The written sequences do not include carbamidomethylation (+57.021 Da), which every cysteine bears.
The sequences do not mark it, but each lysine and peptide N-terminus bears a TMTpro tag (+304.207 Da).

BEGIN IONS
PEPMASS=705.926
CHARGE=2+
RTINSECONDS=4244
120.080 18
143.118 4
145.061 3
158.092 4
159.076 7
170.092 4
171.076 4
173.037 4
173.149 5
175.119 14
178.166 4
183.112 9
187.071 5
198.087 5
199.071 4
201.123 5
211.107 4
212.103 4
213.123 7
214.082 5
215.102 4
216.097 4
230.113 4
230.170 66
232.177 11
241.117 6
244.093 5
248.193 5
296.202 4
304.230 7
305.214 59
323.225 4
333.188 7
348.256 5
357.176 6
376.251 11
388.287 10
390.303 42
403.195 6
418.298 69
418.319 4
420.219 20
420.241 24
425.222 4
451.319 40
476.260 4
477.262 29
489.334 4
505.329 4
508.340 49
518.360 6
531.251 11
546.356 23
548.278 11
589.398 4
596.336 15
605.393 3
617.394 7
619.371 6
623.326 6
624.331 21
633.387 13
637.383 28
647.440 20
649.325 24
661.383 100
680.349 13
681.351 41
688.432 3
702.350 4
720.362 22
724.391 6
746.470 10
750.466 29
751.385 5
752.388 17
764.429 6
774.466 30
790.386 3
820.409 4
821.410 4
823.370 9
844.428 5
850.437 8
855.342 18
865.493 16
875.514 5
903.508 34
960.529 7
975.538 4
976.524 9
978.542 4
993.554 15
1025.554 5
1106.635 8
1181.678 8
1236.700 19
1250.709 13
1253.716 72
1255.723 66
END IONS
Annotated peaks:
451.319	y1 +K
508.340	y2 +G
637.383	y3 +E
750.466	y4 +I
865.493	y5 +D
993.554	y6 +Q
418.298	b1 +L
546.356	b2 +Q
661.383	b3 +D
774.466	b4 +I
903.508	b5 +E
960.529	b6 +G
619.371	y3-H2O
975.538	y6-H2O
976.524	y6-NH3
390.303	a1
518.360	a2
633.387	a3
746.470	a4
875.514	a5
357.176	internal QDI
305.214	whole tag
Proposed peptides:
* LQDIEGK - 99%
Cleavages seen: 6 of 6
Measured neutral mass: 1409.837 Da
Order not fixed by the main ion series: none

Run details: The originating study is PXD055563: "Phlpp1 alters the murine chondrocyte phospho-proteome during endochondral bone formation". In terms of species, the sample is from Mus musculus. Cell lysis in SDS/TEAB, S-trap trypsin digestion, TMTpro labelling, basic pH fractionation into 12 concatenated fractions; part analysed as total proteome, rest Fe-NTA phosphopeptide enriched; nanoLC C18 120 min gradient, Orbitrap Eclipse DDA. Sample details: material: chondrocytes; extract: total protein (unenriched); fraction: 03. Enzyme: trypsin.